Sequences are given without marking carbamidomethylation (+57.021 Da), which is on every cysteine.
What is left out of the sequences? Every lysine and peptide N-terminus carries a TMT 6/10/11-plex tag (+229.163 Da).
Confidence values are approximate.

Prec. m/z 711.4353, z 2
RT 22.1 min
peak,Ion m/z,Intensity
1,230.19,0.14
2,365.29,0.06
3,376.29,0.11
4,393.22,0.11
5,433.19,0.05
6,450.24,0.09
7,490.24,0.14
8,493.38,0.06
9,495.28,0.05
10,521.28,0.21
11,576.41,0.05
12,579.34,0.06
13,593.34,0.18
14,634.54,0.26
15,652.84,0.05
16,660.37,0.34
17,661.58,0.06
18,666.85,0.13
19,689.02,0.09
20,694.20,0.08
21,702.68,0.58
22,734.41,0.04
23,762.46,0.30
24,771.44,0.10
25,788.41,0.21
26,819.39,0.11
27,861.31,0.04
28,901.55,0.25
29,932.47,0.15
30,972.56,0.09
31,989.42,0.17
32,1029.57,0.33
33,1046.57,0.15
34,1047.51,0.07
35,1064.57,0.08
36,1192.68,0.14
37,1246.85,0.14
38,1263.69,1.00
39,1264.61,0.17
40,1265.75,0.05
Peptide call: YGALQGLNK [99%]
Theoretical neutral mass: 1420.8444 Da
Mass error: +8.2 ppm
Explained intensity: 55%
Backbone bonds with an ion: 8 of 8
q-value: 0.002
Protein: 2,3-bisphosphoglycerate-dependent phosphoglycerate mutase (gpmA, P62709)
Protein positions: 92-100
Specificity: one end was not made by the enzyme
Order taken from the database: none
Fragment ions: 365.29 is a1, 376.29 is y1, 393.22 is b1, 433.19 is b2-NH3, 450.24 is b2, 490.24 is y2, 493.38 is a3, 521.28 is b3, 660.37 is y4, 702.68 is p-H2O(2+), 734.41 is a5, 762.46 is b5, 771.44 is y5-NH3, 788.41 is y5, 819.39 is b6, 901.55 is y6, 932.47 is b7, 972.56 is y7, 1029.57 is y8, 1046.57 is b8, 1047.51 is b8 iso1

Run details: Sample source (organism): Escherichia coli. Conditions of this sample: strain: DH5-alpha; material: cell lysate digest; medium: LB broth. The protein sample was treated with trypsin for digestion. Mass spectrometer: Orbitrap Fusion. Fragmentation method: CID. Expect fragment mass errors of up to 0.5 m/z.